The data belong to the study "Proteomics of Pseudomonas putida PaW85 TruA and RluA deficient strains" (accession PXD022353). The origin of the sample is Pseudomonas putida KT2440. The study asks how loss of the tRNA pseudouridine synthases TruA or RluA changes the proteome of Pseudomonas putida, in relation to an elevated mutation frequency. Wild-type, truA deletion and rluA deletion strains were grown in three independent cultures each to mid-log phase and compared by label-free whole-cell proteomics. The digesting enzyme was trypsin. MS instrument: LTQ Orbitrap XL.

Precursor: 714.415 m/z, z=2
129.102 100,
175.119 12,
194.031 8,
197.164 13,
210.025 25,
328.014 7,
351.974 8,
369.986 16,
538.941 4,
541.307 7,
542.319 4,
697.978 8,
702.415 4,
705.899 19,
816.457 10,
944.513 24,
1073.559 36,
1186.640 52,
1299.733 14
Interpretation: KLLEQNAELLTR (99%)
Theoretical neutral mass: 1426.8144 Da; Matched intensity: 46%; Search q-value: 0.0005; Protein match: Membrane-bound lytic murein transglycosylase (PP_4798, Q88DM7); Position in protein: 132-143; Organism: Pseudomonas putida; Precursor neutral mass: 1426.815 Da; Order not shown by the fragments: A7-T11
Assignments:
175.119 y1
702.415 y6
705.899 precursor-NH3^2
816.457 y7
944.513 y8
1073.559 y9
1186.640 y10
1299.733 y11